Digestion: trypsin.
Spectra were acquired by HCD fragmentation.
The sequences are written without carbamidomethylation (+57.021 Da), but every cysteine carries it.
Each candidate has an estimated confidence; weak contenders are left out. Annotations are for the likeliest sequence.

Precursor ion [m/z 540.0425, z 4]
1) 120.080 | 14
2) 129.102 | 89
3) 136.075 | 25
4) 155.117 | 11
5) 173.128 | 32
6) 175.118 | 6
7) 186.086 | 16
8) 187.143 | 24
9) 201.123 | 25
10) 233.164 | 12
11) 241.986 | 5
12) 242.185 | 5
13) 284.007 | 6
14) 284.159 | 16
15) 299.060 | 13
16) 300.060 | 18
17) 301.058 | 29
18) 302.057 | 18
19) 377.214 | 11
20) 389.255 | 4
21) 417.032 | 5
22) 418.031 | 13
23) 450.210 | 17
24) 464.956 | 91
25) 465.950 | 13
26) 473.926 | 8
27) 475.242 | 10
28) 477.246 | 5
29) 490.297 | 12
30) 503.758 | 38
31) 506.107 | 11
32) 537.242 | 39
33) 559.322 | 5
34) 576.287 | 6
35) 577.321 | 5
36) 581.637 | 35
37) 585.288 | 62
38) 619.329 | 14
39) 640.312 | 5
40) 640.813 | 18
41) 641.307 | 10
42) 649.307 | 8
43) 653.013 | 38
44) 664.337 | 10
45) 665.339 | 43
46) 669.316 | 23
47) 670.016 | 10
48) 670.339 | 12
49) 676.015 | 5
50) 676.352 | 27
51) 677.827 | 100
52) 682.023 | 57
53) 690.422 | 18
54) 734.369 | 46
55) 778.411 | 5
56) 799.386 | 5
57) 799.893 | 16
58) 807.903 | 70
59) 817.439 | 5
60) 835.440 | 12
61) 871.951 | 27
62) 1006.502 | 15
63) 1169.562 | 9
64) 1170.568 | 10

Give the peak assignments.
677.827 (y13(2+)); 807.903 (y15(2+)); 585.288 (y11(2+)); 682.023 (y19(3+)); 734.369 (y14(2+)); 665.339 (y6); 537.242 (y5); 653.013 (y18(3+)); 503.758 (y10(2+)); 581.637 (y16(3+)); 173.128 (a2); 871.951 (y16(2+)); 201.123 (b2); 136.075 (Y immonium); 669.316 (y13-NH3(2+)); 690.422 (b6); 450.210 (y4); 186.086 (internal GQ); 284.159 (b3-H2O); 1006.502 (y10); 120.080 (F immonium); 619.329 (y17(3+)); 835.440 (y8); 490.297 (internal TLKF); 475.242 (y9(2+)); 1170.568 (y11 M+1); 1169.562 (y11); 175.118 (y1); 576.287 (y11-H2O(2+)); 242.185 (internal LK); 778.411 (y7); 640.312 (y12-H2O(2+)); 817.439 (y8-H2O); 799.386 (y15-NH3(2+)); 389.255 (internal LKF)

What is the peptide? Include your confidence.
LSTLKFIGQYGNGLKSGSMR
Certainty: very strong
Close rivals: none found

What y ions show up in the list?
y1, y4, y5, y6, y7, y8, y9, y10, y11, y13, y14, y15, y16, y17, y18 and y19.

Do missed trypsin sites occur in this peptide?
Number missed: 2, directly after K5 and K15.

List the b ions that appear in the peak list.
b2 and b6.